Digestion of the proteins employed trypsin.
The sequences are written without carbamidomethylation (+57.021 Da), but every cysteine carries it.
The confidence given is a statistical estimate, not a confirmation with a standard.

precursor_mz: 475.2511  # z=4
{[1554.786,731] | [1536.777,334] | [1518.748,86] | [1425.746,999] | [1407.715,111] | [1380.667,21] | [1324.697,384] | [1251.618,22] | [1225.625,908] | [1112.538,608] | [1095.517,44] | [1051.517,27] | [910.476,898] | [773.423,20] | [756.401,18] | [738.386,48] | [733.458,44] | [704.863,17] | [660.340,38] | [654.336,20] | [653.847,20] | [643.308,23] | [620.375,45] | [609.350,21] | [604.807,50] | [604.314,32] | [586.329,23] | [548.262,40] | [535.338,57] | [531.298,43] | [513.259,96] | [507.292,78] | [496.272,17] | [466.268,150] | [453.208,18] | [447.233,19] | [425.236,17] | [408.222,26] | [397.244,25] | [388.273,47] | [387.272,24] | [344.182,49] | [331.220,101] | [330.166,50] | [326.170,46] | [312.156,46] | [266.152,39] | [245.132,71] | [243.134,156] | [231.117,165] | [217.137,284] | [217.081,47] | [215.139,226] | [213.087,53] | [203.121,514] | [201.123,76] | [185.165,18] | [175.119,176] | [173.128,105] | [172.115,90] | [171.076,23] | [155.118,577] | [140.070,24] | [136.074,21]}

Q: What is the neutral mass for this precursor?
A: Result 1896.975 Da; calc: (m/z − 1.00728) × 4.

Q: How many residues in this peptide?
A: Length: 16 residues.

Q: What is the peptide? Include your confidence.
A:
1) VMIETVISDHIEAERR (0.99)

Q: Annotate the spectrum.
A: 173.128: TV-CO internal; 175.119: y1; 201.123: TV internal; 203.121: a2; 215.139: IE-CO internal; 217.137: MI-CO internal; 231.117: b2; 243.134: IE internal; 245.132: MI internal; 266.152: y4 2+; 312.156: ETV-H2O internal; 326.170: IET-H2O internal; 330.166: ETV internal; 331.220: y2; 344.182: IET internal; 447.233: y7-NH3 2+; 453.208: ISDH internal; 513.259: y8 2+; 531.298: y4; 548.262: y9-NH3 2+; 604.314: y10-H2O 2+; 604.807: y10-NH3 2+; 643.308: y5-NH3; 653.847: y11-H2O 2+; 654.336: y11-NH3 2+; 660.340: y5; 704.863: y12-NH3 2+; 756.401: y6-NH3; 773.423: y6; 910.476: y7; 1095.517: y9-NH3; 1112.538: y9; 1225.625: y10; 1324.697: y11; 1407.715: y12-H2O; 1425.746: y12; 1536.777: y13-H2O; 1554.786: y13

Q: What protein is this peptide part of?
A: UDP-glucose 4-epimerase (SMACR_01166, A0A8S8ZHJ5), residues 161 to 176.

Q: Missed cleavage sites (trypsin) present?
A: missed=1; after R15.